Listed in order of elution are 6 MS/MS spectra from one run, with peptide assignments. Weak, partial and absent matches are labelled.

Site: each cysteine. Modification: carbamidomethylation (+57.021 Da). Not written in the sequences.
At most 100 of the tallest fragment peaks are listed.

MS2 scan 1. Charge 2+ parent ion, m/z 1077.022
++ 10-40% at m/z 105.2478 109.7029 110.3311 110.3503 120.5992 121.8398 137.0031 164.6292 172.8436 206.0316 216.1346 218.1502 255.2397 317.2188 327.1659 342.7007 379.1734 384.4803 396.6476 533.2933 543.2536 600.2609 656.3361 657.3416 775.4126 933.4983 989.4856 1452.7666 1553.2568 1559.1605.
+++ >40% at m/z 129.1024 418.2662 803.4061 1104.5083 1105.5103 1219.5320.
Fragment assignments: y_1-H2O 129.1024; y_4 418.2662; b_10 1219.5320; b_7 803.4061; b_9 M+1 1105.5103; b_9 1104.5083; y_5 533.2933; y_2 218.1502; b_6 M+1 657.3416; b_6 656.3361; y_3 317.2188; b_8 989.4856; y_9 933.4983; a_7 775.4126; b_5 543.2536; SK internal 216.1346
Suggested sequence: EARGELFWDDGQSKDTVAK as its M+1 isotope
Confidence in the match: almost certain, 99%

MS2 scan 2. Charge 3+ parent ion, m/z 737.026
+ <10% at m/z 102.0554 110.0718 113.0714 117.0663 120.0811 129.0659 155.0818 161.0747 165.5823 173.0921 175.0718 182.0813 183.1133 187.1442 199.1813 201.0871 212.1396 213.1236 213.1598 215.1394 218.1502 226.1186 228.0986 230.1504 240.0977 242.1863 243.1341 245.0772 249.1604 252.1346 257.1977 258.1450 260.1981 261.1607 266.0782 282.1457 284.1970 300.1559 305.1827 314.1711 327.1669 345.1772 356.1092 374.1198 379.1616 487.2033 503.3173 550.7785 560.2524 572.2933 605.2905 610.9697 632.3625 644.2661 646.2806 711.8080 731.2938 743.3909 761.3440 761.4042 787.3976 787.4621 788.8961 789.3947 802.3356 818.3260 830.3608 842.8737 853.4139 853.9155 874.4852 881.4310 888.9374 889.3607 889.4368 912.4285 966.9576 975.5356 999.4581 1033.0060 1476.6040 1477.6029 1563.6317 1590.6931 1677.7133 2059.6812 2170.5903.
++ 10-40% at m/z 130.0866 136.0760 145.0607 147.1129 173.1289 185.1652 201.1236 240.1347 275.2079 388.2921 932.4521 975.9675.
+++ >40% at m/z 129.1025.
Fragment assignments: y_1-H2O 129.1025; b_3-H2O 240.1347; y_1 147.1129; y_2 275.2079; y_18++ 975.9675; y_1-NH3 130.0866; y_17++ 932.4521; y_3 388.2921; b_2 145.0607; y_5 632.3625; y_6 761.4042; b_3 258.1450; Imm-E 102.0554; y_16++ M+1 889.4368; b_4 345.1772; EED-H2O internal 356.1092; y_2-H2O 257.1977; y_15++ M+1 853.9155; y_18-H2O++ 966.9576; y_4 503.3173; y_14++ M+1 789.3947; y_7 874.4852; a_2 117.0663; EED internal 374.1198; y_15++ 853.4139; b_4-H2O 327.1669; LEED internal 487.2033; y_8 975.5356; y_16++ 888.9374; y_14++ 788.8961; y_6-H2O 743.3909; a_3 230.1504
Suggested sequence: GSLSSAEDRGDASTLEEDLKK as its M+1 isotope
Confidence in the match: almost certain, 99%

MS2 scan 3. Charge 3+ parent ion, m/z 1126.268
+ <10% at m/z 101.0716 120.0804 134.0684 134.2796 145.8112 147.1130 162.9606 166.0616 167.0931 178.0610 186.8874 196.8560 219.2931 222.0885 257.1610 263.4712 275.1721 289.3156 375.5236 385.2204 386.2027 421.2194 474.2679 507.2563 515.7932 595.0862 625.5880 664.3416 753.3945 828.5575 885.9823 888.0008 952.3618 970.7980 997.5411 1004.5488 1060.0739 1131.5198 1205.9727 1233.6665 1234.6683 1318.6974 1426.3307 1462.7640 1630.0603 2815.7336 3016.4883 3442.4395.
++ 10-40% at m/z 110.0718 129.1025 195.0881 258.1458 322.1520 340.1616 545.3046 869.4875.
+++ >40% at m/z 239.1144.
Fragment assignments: b_2 239.1144; y_8 869.4875; b_3 340.1616; Imm-H 110.0718; y_2-NH3 258.1458; y_1-H2O 129.1025; b_3-H2O 322.1520; y_5 545.3046; y_4 474.2679; y_3-NH3 386.2027; b_7-H2O 664.3416; y_11 M+1 1234.6683; y_11 1233.6665; y_2 275.1721; y_3-H2O 385.2204; y_9 997.5411; y_2-H2O 257.1610; y_1 147.1130; b_4-H2O 421.2194; Imm-F 120.0804; b_8 753.3945; Imm-Q 101.0716
Suggested sequence: THTVGSVAKVEQVKFDALTMHVQPQVAAQQK as its M+1 isotope
Confidence in the match: highly likely, 90%

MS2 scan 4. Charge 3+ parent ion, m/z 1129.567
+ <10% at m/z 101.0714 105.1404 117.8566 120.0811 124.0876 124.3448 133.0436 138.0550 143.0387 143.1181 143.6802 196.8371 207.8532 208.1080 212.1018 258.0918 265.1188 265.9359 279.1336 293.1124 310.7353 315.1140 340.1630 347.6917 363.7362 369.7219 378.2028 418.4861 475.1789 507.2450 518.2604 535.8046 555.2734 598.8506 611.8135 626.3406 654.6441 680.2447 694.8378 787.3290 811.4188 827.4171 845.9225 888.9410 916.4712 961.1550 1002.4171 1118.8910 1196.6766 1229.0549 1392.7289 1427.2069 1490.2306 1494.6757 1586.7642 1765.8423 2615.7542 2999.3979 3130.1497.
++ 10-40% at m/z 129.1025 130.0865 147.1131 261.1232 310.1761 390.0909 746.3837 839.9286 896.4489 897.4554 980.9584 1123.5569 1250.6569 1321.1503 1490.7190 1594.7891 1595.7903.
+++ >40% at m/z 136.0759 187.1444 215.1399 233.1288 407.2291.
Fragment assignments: y_3 407.2291; a_2 187.1444; Imm-Y 136.0759; b_2 215.1399; PY-CO internal 233.1288; b_14 M+1 1595.7903; y_1 147.1131; y_2 310.1761; PY internal 261.1232; b_14 1594.7891; y_15++ 896.4489; precursor-NH3+++ 1123.5569; y_1-H2O 129.1025; y_1-NH3 130.0865; y_6 746.3837; y_10 1250.6569; b_12 1392.7289; b_3 378.2028; Imm-F 120.0811; Imm-Q 101.0714; b_16 1765.8423; y_4-NH3 518.2604; b_4 507.2450; PC internal 258.0918; YE-CO internal 265.1188; b_26++ 1490.2306; YE internal 293.1124; PNQ internal 340.1630; b_10++ 611.8135; b_9++ 555.2734; PN internal 212.1018; Imm-C(cam) 133.0436; GPC internal 315.1140
Suggested sequence: TLYENFQRGLAVSDNGPCLGYRKPNQPYK as its M+1 isotope
Confidence in the match: highly likely, 90%

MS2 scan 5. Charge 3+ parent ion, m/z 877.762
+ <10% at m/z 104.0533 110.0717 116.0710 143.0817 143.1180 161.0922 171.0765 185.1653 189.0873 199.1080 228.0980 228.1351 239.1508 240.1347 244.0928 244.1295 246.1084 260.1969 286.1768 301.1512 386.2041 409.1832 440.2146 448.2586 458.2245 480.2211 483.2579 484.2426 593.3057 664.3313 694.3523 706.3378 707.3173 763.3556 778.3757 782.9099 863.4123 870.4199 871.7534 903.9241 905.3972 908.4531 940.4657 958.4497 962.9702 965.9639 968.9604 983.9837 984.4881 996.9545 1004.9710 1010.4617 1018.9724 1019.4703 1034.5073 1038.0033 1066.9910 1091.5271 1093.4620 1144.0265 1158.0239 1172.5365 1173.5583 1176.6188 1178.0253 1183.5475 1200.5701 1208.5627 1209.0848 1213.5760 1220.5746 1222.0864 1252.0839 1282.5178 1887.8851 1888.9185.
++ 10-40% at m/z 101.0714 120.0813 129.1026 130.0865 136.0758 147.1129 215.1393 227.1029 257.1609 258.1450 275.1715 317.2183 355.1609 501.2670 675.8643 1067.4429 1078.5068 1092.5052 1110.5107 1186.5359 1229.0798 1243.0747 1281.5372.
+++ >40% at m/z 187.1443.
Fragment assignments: a_2 187.1443; y_1 147.1129; y_4 501.2670; y_1-H2O 129.1026; y_1-NH3 130.0865; b_2 215.1393; y_2-NH3 258.1450; PE internal 227.1029; y_2 275.1715; PEQ internal 355.1609; Imm-F 120.0813; Imm-Q 101.0714; y_2-H2O 257.1609; Imm-Y 136.0758; Imm-H 110.0717; y_5 664.3313; PE-CO internal 199.1080; y_21++ 1209.0848; AGD internal 244.0928; y_20++ 1173.5583; y_6 778.3757; y_17++ 1038.0033; y_4-NH3 484.2426; b_3 286.1768; b_5-H2O 440.2146; y_3-H2O 386.2041; y_21-NH3++ 1200.5701; LN internal 228.1351; y_15-H2O++ 903.9241; precursor-H2O+++ 871.7534; y_4-H2O 483.2579; b_5 458.2245; b_7 694.3523; GDVH internal 409.1832
Suggested sequence: TLAGDVHIVRGDFDEN[Deamidated]LNYPEQK
Confidence in the match: less likely, 35%
Runners-up: TLAGDVHIVRGDFDENLN[Deamidated]YPEQK, less likely, 25%
Positional isomers that this scan does not fully resolve.
Likely interfering peptide: STGMSSRSGTDVDAANLRETFMGLK (3+), giving b_2 189.0873; b_3 246.1084; y_2 260.1969; y_3 317.2183; y_4 448.2586; b_7 707.3173; b_11 1067.4429; b_13 1281.5372

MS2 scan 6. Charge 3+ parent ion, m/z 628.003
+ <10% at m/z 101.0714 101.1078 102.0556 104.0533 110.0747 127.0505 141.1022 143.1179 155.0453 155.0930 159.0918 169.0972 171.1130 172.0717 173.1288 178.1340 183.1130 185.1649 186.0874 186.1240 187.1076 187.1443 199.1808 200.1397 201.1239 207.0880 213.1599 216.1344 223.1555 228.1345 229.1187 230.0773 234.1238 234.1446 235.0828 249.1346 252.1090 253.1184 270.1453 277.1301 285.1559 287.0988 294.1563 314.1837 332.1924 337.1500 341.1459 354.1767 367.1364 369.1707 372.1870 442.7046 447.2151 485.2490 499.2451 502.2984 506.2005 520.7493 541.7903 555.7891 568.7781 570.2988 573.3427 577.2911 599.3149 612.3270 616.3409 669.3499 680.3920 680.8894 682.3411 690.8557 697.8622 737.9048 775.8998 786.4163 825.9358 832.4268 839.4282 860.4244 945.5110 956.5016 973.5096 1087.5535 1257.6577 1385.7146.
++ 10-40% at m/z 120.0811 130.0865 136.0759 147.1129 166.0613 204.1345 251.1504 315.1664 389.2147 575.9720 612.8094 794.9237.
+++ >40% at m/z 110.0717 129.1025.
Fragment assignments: Imm-H 110.0717; a_1 129.1025; y_2 204.1345; y_1 147.1129; y_1-NH3 130.0865; Imm-F 120.0811; y_15+++ 575.9720; y_14++ 794.9237; y_3-NH3 315.1664; y_4 389.2147; y_2-H2O 186.1240; IN internal 228.1345; y_2-NH3 187.1076; b_2 294.1563; Imm-Q 101.0714; HN internal 252.1090; y_6 616.3409; IN-CO internal 200.1397; y_4-NH3 372.1870; y_3 332.1924; y_3-H2O 314.1837; HND internal 367.1364; y_13++ 737.9048; GQ internal 186.0874; y_5 502.2984; ND internal 230.0773; b_8++ 520.7493; LG internal 171.1130; b_11++ 690.8557; b_9++ 577.2911; b_7++ 447.2151; y_10++ 573.3427; LG-CO internal 143.1179; y_14-NH3++ 786.4163; y_12++ M+1 680.8894; y_6-NH3 599.3149; b_9-NH3++ 568.7781; b_11-NH3++ 682.3411; y_12++ 680.3920; Imm-K 101.1078; b_4-NH3 506.2005; NLG internal 285.1559
Suggested sequence: [Carbamyl]-IHNDVDRFLINLGQGK
Confidence in the match: highly likely, 85%

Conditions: The sample comes from Mus musculus. The study measures protein turnover and expression of intestinal epithelial cell proteins in mice by in vivo stable isotope labelling over time. Five intestinal segments are compared, and germ-free mice are compared with conventionally raised mice. Sample conditions: fraction: SAX fraction pH 3. Digest: trypsin. Fragmentation by HCD.